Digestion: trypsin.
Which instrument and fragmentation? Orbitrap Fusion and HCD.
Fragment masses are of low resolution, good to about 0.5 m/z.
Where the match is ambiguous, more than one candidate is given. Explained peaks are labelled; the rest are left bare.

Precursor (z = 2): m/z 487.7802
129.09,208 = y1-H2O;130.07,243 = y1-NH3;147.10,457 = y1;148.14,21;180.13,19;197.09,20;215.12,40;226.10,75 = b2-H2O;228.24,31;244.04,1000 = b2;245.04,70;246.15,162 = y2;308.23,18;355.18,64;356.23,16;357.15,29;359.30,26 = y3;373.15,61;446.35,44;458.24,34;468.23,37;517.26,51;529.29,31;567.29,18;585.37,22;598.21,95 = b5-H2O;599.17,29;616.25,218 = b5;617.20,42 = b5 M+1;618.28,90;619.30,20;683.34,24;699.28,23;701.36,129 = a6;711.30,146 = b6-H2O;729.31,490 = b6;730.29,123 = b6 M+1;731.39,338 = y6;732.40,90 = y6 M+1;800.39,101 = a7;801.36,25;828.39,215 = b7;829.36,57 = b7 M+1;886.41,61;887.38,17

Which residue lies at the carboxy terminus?
The residue is lysine (K).

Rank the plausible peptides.
DKDKELVK (very strong)

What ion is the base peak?
Peak at m/z 244.04, assigned b2: the first 2 residues (DK), charge 1+.

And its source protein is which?
Ubiquitin-like domain-containing CTD phosphatase 1 (Ublcp1, Q8BGR9), residues 279 to 286.

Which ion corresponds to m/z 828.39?
Assignment for m/z 828.39: b7, i.e. the first 7 residues (DKDKELV), charge 1+.